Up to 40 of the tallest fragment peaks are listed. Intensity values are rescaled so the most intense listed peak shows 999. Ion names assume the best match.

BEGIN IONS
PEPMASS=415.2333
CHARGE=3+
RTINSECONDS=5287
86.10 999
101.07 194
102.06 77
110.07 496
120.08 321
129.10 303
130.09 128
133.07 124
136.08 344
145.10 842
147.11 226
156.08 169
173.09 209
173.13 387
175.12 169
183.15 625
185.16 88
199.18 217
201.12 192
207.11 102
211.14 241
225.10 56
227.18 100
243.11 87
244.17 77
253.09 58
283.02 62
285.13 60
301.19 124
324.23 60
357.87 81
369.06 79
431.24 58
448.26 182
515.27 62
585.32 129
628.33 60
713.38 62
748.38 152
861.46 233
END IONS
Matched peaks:
86.10 imm L/I
110.07 imm H
120.08 imm F
129.10 y1-H2O
130.09 y1-NH3
136.08 imm Y
145.10 a2
147.11 y1
173.09 b2
183.15 internal PI-CO
199.18 internal IL-CO
211.14 internal PI
227.18 internal IL
244.17 y2
285.13 internal HF
301.19 y3
324.23 internal PIL
357.87 y9+++
431.24 y7++
448.26 y4
585.32 y5
748.38 y6
861.46 y7
Putative peptide: TAPILYHFGPK
Estimated confidence: firm, 99%
Mods: none
Elemental formula: C61H90N14O14
Mass error: +1.6 ppm
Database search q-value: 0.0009
Protein match: Probable dolichyl-diphosphooligosaccharide--protein glycosyltransferase subunit 3 (ZK686.3, P34669)
Location: 123-133
Observed mass: 1242.678 Da
Specificity: one end was not made by the enzyme

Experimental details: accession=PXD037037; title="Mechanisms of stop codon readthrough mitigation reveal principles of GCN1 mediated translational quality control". The study covers Caenorhabditis elegans and Homo sapiens. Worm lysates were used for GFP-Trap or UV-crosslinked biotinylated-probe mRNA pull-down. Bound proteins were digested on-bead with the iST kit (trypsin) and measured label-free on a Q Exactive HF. Digestion of the proteins employed trypsin. The mass spectrometer used was Q Exactive HF, with HCD as the fragmentation method.